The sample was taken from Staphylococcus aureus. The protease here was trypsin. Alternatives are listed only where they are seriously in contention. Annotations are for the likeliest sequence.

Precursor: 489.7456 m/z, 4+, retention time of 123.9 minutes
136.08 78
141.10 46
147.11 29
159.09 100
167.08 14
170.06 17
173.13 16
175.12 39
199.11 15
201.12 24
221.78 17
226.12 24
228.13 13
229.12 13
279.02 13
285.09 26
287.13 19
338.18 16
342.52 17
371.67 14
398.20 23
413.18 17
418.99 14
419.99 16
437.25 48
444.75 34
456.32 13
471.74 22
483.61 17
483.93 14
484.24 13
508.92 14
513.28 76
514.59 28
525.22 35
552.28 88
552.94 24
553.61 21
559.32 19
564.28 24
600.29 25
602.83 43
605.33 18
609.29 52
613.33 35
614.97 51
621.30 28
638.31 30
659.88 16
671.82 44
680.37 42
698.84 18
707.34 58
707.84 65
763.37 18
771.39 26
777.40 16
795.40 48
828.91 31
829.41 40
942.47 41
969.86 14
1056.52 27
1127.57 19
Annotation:
mz,ion
175.12,y1 +R
338.18,y2 +Y
437.25,y3 +V
552.28,y4 +D
680.37,y5 +K
795.40,y6 +D
398.20,y6^2
942.47,y7 +F
471.74,y7^2
1056.52,y8 +N
564.28,y9^2 +A
621.30,y10^2 +N
671.82,y11^2 +T
707.34,y12^2 +A
771.39,y13^2 +K
514.59,y13^3
828.91,y14^2 +D
552.94,y14^3
614.97,y15^3 +W
829.41,b7
777.40,y6-18
698.84,y12-17^2
287.13,ATN internal
136.08,immonium Y
159.09,immonium W
707.84,y12^2 13C
Top candidate: IWDKATNANFDKDVYR
Conf.: very high
PTMs: none | Monoisotopic mass: 1954.9537 Da | Error: -0.2 ppm | Order taken from the database: none